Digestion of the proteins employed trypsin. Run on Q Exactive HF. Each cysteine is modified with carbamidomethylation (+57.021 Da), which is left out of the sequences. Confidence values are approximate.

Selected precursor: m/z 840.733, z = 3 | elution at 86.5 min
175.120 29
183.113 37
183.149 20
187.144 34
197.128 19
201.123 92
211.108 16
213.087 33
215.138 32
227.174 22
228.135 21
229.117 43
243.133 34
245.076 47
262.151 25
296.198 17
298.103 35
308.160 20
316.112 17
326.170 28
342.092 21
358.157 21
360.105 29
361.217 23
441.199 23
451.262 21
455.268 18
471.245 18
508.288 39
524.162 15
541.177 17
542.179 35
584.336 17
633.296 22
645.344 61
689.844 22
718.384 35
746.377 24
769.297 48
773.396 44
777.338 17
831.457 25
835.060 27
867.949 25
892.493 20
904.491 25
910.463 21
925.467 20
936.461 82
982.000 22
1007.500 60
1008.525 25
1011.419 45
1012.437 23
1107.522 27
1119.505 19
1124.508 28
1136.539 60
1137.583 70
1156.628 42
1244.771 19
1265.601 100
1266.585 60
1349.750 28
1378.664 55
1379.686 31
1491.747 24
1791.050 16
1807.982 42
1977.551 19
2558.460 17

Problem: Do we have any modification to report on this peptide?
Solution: No, none.

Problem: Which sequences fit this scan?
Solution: QADEDLDLELLEEAYQHFVSR
Confidence: high

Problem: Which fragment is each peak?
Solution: 1265.601 = y10, 936.461 = y7, 645.344 = y5, 1136.539 = y9, 1007.500 = y8, 1378.664 = y11, 769.297 = b7-H2O, 1011.419 = b9-H2O, 773.396 = y6, 508.288 = y4, 542.179 = b5-NH3, 298.103 = b3-NH3, 175.120 = y1, 360.105 = int. DED, 1124.508 = b10-H2O, 835.060 = precursor-NH3+++, 262.151 = y2, 1491.747 = y12, 746.377 = y12++, 361.217 = y3, 633.296 = y10++, 689.844 = y11++, 358.157 = int. EDL, 342.092 = int. DED-H2O, 1119.505 = y9-NH3, 471.245 = int. LDLE, 541.177 = b5-H2O, 316.112 = int. ADE

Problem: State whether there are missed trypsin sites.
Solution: It has none.

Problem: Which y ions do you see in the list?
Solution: y1, y2, y3, y4, y5, y6, y7, y8, y9, y10, y11 and y12.